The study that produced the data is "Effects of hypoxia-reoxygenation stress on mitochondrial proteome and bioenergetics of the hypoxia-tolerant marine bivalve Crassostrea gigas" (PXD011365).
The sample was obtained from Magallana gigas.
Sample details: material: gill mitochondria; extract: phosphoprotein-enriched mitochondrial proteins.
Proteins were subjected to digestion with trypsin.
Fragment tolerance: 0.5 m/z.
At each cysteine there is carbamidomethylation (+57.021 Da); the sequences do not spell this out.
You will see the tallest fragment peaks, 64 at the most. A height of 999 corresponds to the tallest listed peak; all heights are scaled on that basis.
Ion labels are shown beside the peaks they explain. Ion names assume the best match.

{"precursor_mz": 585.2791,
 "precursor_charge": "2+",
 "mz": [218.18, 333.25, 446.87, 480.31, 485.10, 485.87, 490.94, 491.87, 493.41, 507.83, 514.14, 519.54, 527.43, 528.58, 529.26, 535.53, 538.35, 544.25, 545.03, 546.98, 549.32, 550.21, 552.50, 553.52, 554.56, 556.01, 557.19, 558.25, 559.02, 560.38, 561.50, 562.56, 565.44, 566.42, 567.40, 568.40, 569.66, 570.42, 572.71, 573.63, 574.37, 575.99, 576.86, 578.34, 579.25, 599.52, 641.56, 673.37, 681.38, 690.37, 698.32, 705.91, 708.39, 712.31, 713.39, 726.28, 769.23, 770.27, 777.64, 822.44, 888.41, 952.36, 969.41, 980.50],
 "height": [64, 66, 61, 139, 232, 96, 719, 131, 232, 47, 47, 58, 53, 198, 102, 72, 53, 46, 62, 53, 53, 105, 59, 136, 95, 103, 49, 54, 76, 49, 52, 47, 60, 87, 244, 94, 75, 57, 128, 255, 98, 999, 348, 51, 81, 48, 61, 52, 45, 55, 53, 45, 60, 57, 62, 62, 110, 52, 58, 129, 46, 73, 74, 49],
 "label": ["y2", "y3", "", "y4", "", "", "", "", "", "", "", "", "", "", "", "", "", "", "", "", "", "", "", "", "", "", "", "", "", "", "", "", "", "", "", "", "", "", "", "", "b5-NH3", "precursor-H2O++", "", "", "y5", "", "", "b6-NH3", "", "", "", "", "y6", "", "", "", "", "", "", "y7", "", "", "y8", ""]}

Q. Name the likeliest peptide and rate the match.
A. LSM[+15.9949]NEVFDAK 99%